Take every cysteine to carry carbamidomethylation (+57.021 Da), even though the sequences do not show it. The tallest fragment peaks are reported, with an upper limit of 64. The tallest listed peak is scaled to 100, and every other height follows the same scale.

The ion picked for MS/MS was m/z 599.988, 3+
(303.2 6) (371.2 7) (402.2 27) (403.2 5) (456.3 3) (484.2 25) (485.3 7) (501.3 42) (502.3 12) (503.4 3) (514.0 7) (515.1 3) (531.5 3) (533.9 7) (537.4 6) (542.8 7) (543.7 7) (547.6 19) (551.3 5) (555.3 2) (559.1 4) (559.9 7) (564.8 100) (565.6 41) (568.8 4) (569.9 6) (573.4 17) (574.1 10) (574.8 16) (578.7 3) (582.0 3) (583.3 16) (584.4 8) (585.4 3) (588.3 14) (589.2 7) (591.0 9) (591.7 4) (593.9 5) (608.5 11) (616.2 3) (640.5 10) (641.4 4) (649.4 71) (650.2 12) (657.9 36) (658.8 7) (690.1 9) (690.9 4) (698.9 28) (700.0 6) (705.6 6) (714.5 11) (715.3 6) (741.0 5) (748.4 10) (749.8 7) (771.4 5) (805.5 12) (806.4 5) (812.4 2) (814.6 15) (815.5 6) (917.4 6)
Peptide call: AVEAIVNDNTGNVVVQR (confidence 99%)
PTMs: none | Calculated mass: 1796.9381 Da | Share of listed intensity explained: 50% | Residues whose order the peaks leave open: A1-V2, E3-A4, D8-T10, G11-V13, Q16-R17
Peak assignments: y2 = 303.2 | b4 = 371.2 | y3 = 402.2 | y3+i = 403.2 | b5 = 484.2 | b5+i = 485.3 | y4 = 501.3 | y4+i = 502.3 | y10^2 = 551.3 | b6 = 583.3 | b6+i = 584.4 | b12-18^2 = 591.0 | y11^2 = 608.5 | b13-18^2 = 640.5 | b13^2 = 649.4 | y12^2 = 657.9 | b14-18^2 = 690.1 | b14^2 = 698.9 | y6 or y13^2 = 714.5 | b15^2 = 748.4 | y7 = 771.4 | y15-18^2 = 805.5 | y15^2 = 814.6

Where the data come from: The sample is from Eubacterium limosum. Sample details: strain: ATCC 8486; genome: CP019962.1; material: cells; treatment: gamma-butyrobetaine as growth substrate; dose: 50 mM; medium: defined anaerobic low salt medium. The digesting enzyme was trypsin. Instrument | Orbitrap Fusion. Expect fragment mass errors of up to 0.5 m/z.